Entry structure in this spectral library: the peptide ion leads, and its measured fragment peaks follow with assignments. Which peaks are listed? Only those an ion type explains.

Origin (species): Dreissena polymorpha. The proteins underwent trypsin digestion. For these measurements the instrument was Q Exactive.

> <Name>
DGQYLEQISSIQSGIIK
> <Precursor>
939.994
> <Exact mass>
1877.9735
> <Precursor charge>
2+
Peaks
productMz 130.09 I 65 id y(1)-NH3
productMz 136.08 I 190 id immonium Y
productMz 145.06 I 58 id a(2)
productMz 147.11 I 167 id y(1)
productMz 173.06 I 181 id b(2)
productMz 186.09 I 102 id int. GQ
productMz 201.12 I 84 id int. IS
productMz 215.14 I 42 id int. LE-CO
productMz 240.10 I 47 id int. EQ-H2O
productMz 242.15 I 77 id int. QI
productMz 243.13 I 65 id int. LE
productMz 249.16 I 195 id int. YL-CO
productMz 258.11 I 70 id int. EQ
productMz 258.14 I 64 id int. SGI
productMz 260.20 I 153 id y(2)
productMz 273.12 I 66 id a(3)
productMz 277.15 I 148 id int. YL
productMz 283.10 I 199 id b(3)-H2O
productMz 301.11 I 946 id b(3)
productMz 329.18 I 26 id int. QIS
productMz 349.15 I 81 id int. GQY
productMz 373.28 I 27 id y(3)
productMz 386.20 I 70 id int. IQSG
productMz 406.20 I 65 id int. YLE
productMz 430.30 I 189 id y(4)
productMz 436.18 I 89 id a(4)
productMz 446.17 I 63 id b(4)-H2O
productMz 447.15 I 24 id b(4)-NH3
productMz 464.18 I 374 id b(4)
productMz 517.33 I 287 id y(5)
productMz 534.26 I 80 id int. QYLE
productMz 549.26 I 49 id a(5)
productMz 559.25 I 26 id b(5)-H2O
productMz 560.24 I 83 id b(5)-NH3
productMz 577.26 I 155 id b(5)
productMz 627.38 I 51 id y(6)-H2O
productMz 628.37 I 112 id y(6)-NH3
productMz 645.39 I 279 id y(6)
productMz 688.29 I 69 id b(6)-H2O
productMz 706.30 I 118 id b(6)
productMz 758.48 I 132 id y(7)
productMz 817.34 I 41 id b(7)-NH3
productMz 834.36 I 105 id b(7)
productMz 845.51 I 237 id y(8)
productMz 929.45 I 25 id b(8)-H2O
productMz 932.54 I 999 id y(9)
productMz 947.45 I 85 id b(8)
productMz 1045.62 I 476 id y(10)
productMz 1155.67 I 61 id y(11)-H2O
productMz 1156.66 I 214 id y(11)-NH3
productMz 1173.68 I 359 id y(11)
productMz 1284.73 I 115 id y(12)-H2O
productMz 1302.72 I 566 id y(12)
productMz 1398.78 I 25 id y(13)-NH3
productMz 1415.81 I 257 id y(13)
productMz 1578.86 I 110 id y(14)
Assignment confidence: very strong, 99%

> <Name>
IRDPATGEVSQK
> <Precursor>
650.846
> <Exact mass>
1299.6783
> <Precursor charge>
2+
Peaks
productMz 101.07 I 202 id immonium Q
productMz 102.06 I 73 id immonium E
productMz 129.10 I 901 id y(1)-H2O
productMz 130.09 I 344 id y(1)-NH3
productMz 147.11 I 512 id y(1)
productMz 187.07 I 68 id int. GE
productMz 216.10 I 189 id int. SQ
productMz 253.16 I 220 id b(2)-NH3
productMz 257.16 I 151 id y(2)-H2O
productMz 258.14 I 292 id y(2)-NH3
productMz 270.19 I 69 id b(2)
productMz 275.17 I 141 id y(2)
productMz 327.16 I 81 id int. PATG
productMz 362.20 I 493 id y(3)
productMz 385.22 I 506 id b(3)
productMz 420.71 I 63 id b(8)++
productMz 461.27 I 160 id y(4)
productMz 553.31 I 75 id b(5)
productMz 642.33 I 321 id precursor-NH3++
productMz 654.37 I 71 id b(6)
productMz 711.38 I 81 id b(7)
productMz 812.42 I 74 id a(8)
productMz 840.42 I 999 id b(8)
productMz 911.49 I 241 id a(9)
productMz 916.47 I 238 id y(9)
productMz 939.49 I 420 id b(9)
productMz 998.53 I 92 id a(10)
productMz 1008.51 I 250 id b(10)-H2O
productMz 1026.53 I 374 id b(10)
productMz 1031.49 I 58 id y(10)
productMz 1126.58 I 89 id a(11)
productMz 1154.58 I 287 id b(11)
Assignment confidence: very strong, 99%

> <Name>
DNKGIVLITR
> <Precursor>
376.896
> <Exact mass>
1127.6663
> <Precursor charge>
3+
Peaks
productMz 84.08 I 725 id immonium K-NH3
productMz 86.10 I 999 id immonium L/I
productMz 87.06 I 19 id immonium N
productMz 88.04 I 21 id a(1)
productMz 112.09 I 14 id immonium R-NH3
productMz 158.09 I 57 id y(1)-NH3
productMz 175.12 I 311 id y(1)
productMz 195.13 I 16 id y(3)++
productMz 259.14 I 99 id y(2)-NH3
productMz 276.17 I 255 id y(2)
productMz 358.17 I 18 id b(3)
productMz 372.22 I 18 id y(3)-NH3
productMz 389.25 I 431 id y(3)
productMz 397.18 I 54 id b(4)-H2O
productMz 415.20 I 125 id b(4)
productMz 500.28 I 49 id a(5)
productMz 502.34 I 372 id y(4)
productMz 511.26 I 23 id b(5)-NH3
productMz 528.28 I 163 id b(5)
productMz 599.35 I 18 id a(6)
productMz 601.40 I 28 id y(5)
productMz 627.35 I 55 id b(6)
Assignment confidence: very strong, 99%

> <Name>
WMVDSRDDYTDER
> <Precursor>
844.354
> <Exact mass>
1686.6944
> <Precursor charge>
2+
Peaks
productMz 136.08 I 27 id immonium Y
productMz 158.09 I 15 id y(1)-NH3
productMz 159.09 I 107 id immonium W
productMz 175.12 I 265 id y(1)
productMz 286.15 I 43 id y(2)-H2O
productMz 287.13 I 39 id y(2)-NH3
productMz 290.13 I 85 id a(2)
productMz 304.16 I 999 id y(2)
productMz 318.13 I 57 id b(2)
productMz 474.20 I 31 id int. DSRD
productMz 520.24 I 10 id y(4)
productMz 569.74 I 11 id y(9)-H2O++
productMz 578.75 I 238 id y(9)++
productMz 683.30 I 122 id y(5)
productMz 798.33 I 45 id y(6)
productMz 835.35 I 32 id precursor-H2O++
productMz 835.85 I 46 id precursor-H2O++ iso1
productMz 890.38 I 49 id b(7)
productMz 913.35 I 46 id y(7)
productMz 1005.41 I 137 id b(8)
productMz 1139.46 I 15 id y(9)-NH3
productMz 1353.55 I 35 id y(11)-NH3
productMz 1367.53 I 13 id b(11)-NH3
productMz 1384.54 I 398 id b(11)
Assignment confidence: very strong, 99%